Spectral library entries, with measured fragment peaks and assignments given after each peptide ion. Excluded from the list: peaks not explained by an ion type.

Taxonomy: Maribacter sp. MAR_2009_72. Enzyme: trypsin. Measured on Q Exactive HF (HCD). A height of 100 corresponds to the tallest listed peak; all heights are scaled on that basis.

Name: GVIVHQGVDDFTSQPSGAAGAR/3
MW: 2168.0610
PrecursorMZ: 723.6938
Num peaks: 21
175.119 17 y1
216.098 5 internal SQ
270.180 4 b3
343.682 12 y8 2+
374.214 4 y4
387.150 5 internal GVDD
398.706 4 y9-H2O 2+
502.272 8 y6
572.272 11 y7-NH3
589.305 14 y7
634.369 6 b6
669.333 5 y8-NH3
686.357 100 y8
790.463 4 b8
797.389 5 y9-NH3
814.418 7 y9
901.446 11 y10
985.466 8 y11-NH3
1020.510 14 b10
1167.582 11 b11
1483.722 4 b14
Reliability: 99%

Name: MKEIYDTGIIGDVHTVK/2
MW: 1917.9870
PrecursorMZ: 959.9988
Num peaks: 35
147.113 14 y1
260.142 47 b2
286.138 20 internal IGD
347.228 27 y3
371.174 19 b3-H2O
371.229 16 internal KEI
389.184 91 b3
399.223 39 internal IIGD
466.277 10 y4-H2O
474.274 14 a4
484.286 27 y4
502.268 43 b4
565.348 10 y5-H2O
583.356 57 y5
665.334 22 b5
755.402 45 y7
780.355 27 b6
828.404 15 b15-H2O 2+
868.483 52 y8
877.939 10 b16-H2O 2+
881.406 13 b7
894.472 12 y16 2+
950.991 27 prec-H2O 2+
981.568 20 y9
1038.591 48 y10
1051.513 23 b9
1139.633 66 y11
1164.594 15 b10
1254.665 67 y12
1336.632 13 b12
1399.723 12 y13-H2O
1417.731 100 y13
1435.706 10 b13
1530.824 31 y14
1659.839 27 y15
Reliability: 99%

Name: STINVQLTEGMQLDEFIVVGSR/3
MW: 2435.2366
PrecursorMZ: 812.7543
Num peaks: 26
175.119 37 y1
197.129 17 internal TI-H2O
201.124 26 internal LD-CO
214.119 24 internal NV
215.139 21 internal TI
228.134 20 internal IN
229.118 20 internal LD
233.165 19 internal FI-CO
242.150 21 internal QL
261.159 15 internal FI
262.152 17 y2
284.160 20 b3-H2O
319.173 67 y3
416.213 20 b4
418.243 56 y4
498.257 20 b5-NH3
515.281 24 b5
517.311 80 y5
630.393 46 y6
777.464 54 y7
906.509 52 y8
952.482 17 y17-H2O 2+
1021.534 100 y9
1043.530 18 b10
1134.615 55 y10
1262.666 23 y11
Reliability: 99%

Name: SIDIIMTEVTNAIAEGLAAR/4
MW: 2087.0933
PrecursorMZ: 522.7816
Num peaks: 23
157.133 9 internal AI-CO
173.092 10 internal AE-CO
173.129 66 a2
175.119 28 y1
185.128 9 internal AI
201.088 8 internal AE
201.123 41 b2
216.099 13 internal TN
229.119 12 internal ID
246.157 20 y2
287.135 16 internal TNA
316.151 37 b3
317.192 27 y3
342.203 9 internal IDI
401.239 12 a4
429.236 31 b4
487.299 60 y5
542.318 9 b5
616.343 40 y6
670.343 11 y7-NH3
687.378 100 y7
800.457 19 y8
871.498 10 y9
Reliability: 99%